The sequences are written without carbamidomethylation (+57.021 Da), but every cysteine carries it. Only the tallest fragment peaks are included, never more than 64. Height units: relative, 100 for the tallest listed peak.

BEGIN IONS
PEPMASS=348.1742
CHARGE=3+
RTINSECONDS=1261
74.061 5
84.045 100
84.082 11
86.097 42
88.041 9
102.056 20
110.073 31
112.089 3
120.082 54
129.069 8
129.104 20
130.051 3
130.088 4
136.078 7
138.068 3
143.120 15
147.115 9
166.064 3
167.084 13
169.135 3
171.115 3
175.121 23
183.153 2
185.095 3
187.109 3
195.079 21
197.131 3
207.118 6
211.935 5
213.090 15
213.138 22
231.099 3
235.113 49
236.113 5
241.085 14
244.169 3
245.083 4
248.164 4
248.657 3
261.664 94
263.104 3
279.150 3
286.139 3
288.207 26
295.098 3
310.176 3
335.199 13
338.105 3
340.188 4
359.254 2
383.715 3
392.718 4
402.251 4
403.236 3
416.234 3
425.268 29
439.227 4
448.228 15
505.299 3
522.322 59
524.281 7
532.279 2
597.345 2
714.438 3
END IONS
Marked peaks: 175.12 y(1) +R, 288.21 y(2) +I, 425.27 y(3) +H, 213.14 y(3)++, 522.32 y(4) +P, 261.66 y(4)++, 335.20 y(5)++ +F, 392.72 y(6)++ +D, 505.30 y(4)-NH3, 448.23 y(7)-H2O++, 241.09 b(2)-H2O, 102.06 a(1), 231.10 a(2), 235.11 internal-DF-CO, 245.08 internal-ED, 263.10 internal-DF, 84.05 Imm-E-H2O, 86.10 Imm-L/I, 88.04 Imm-D, 110.07 Imm-H, 112.09 Imm-R-NH3, 120.08 Imm-F
Likeliest peptide: EEDFPHIR
Assignment confidence: 0.99
Modifications: none | Formula: C46H67N13O15 | Theoretical neutral mass: 1041.4880 Da | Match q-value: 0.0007 | Measured neutral mass: 1041.501 Da | Termini: one end was not made by the enzyme

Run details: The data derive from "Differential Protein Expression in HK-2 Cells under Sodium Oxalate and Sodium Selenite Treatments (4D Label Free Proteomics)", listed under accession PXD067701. The analysed material came from Homo sapiens. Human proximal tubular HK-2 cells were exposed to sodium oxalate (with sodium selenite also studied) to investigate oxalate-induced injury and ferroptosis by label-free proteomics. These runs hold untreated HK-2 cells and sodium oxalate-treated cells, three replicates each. Sample details: strain: HK-2; material: cells; treatment: sodium oxalate. Digestion enzyme: trypsin. Acquired on Q Exactive with HCD.